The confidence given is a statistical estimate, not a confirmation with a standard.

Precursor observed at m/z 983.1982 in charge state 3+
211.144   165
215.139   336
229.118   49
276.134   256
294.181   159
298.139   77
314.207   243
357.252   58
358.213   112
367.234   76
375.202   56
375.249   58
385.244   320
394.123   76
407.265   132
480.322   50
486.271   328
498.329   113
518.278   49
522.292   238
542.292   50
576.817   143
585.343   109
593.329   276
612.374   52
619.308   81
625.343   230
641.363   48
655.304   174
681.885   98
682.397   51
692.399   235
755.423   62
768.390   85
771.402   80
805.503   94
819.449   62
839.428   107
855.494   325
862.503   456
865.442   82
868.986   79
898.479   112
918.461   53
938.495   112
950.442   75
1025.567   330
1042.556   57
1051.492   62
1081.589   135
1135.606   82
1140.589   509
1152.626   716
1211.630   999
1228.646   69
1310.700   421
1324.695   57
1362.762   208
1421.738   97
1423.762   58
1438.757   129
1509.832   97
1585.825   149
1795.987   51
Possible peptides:
- TIVAINKDPEAPIFQVADYGLVADLFK (confidence 99%)
Formula: C138H215N31O40
Calculated mass: 2946.5743 Da
Error: -0.5 ppm
Matched intensity: 85%
Source protein: Electron transfer flavoprotein subunit alpha (PSYICH_LOCUS4205, A0A9P0CMN7)
Residues: 293-319
Precursor neutral mass: 2946.573 Da
Order taken from the database: K7-D8, P9-E10, G20-L21, F26-K27
Peak annotations:
ion	m/z
int(PI)	211.144
b2+	215.139
int(DL)	229.118
int(FQ)	276.134
y2+	294.181
int(PEA)	298.139
b3+	314.207
a4+	357.252
int(PIF)	358.213
b4-H2O+	367.234
int(FQV)	375.202
b4+	385.244
y3+	407.265
b5-H2O+	480.322
int(PIFQ)	486.271
b5+	498.329
y4+	522.292
b11++	576.817
int(PIFQV)	585.343
y5+	593.329
b6+	612.374
b12++	625.343
b13++	681.885
y6+	692.399
b14++	755.423
b15++	819.449
b8+	855.494
y8+	862.503
b16++	868.986
y16++	898.479
y9+	1025.567
b10+	1081.589
b11-NH3+	1135.606
y10+	1140.589
b11+	1152.626
y11+	1211.630
y12+	1310.700
b13+	1362.762
y13-NH3+	1421.738
y26++	1423.762
y13+	1438.757
b14+	1509.832
y14+	1585.825

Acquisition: The biological source of the sample is Psylliodes chrysocephalus. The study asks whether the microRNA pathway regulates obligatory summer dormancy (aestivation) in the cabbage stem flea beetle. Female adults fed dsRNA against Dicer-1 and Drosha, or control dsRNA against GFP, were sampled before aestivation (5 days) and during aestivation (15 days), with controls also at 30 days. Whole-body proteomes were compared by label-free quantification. Recorded for this sample: material: whole body, adult females (pool of 4). The proteins had been digested by trypsin. For these measurements the instrument was Q Exactive and fragmentation was done by HCD.